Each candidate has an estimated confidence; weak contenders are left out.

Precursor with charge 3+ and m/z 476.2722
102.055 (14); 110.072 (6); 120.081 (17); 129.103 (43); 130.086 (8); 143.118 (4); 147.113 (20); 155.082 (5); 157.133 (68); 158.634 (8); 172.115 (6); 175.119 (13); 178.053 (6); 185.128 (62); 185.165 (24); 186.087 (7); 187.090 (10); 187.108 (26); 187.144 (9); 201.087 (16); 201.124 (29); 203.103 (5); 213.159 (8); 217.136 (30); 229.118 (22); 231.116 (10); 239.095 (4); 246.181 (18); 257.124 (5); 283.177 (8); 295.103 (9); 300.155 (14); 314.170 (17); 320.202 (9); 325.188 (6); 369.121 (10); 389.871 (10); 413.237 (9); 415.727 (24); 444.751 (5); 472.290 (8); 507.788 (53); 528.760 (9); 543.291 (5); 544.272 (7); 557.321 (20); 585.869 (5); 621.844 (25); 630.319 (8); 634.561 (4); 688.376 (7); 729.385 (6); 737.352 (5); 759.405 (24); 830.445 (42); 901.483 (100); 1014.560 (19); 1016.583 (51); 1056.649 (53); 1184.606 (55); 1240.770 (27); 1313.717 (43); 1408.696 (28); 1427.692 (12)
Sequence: LAEVLAAANARAEK, 99%
Chemical formula: C61H107N19O20 | Precursor mass error: +0.6 ppm | Intensity explained: 58% | Bonds covered: 9 of 13
Annotated peaks: 901.483 = y_9 | 157.133 = a_2 | 185.128 = b_2 | 507.788 = y_10++ | 1313.717 = y_13 | 129.103 = y_1-H2O | 830.445 = y_8 | 201.124 = int. EV-CO | 621.844 = y_12++ | 415.727 = y_8++ | 759.405 = y_7 | 185.165 = int. VL-CO | 229.118 = int. EV | 147.113 = y_1 | 557.321 = y_11++ | 1014.560 = y_10 | 314.170 = b_3 | 201.087 = int. AE | 102.055 = imm(E) | 300.155 = int. AEV | 413.237 = b_4 | 130.086 = y_1-NH3 | 213.159 = int. VL | 186.087 = int. AN | 688.376 = y_6 | 257.124 = int. AAN

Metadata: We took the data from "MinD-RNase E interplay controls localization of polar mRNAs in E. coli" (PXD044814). The sample is from Escherichia coli. The sample: strain: chi1488 (minicell-producing); material: minicells (cell poles); extract: anti-GFP pull-down of MS2-GFP-bound RNA, on-bead tryptic digest. Enzyme used for proteolysis: trypsin. Instrument of acquisition: Q Exactive Plus. Fragments with a clear isotope pattern were recalculated as singly charged ions.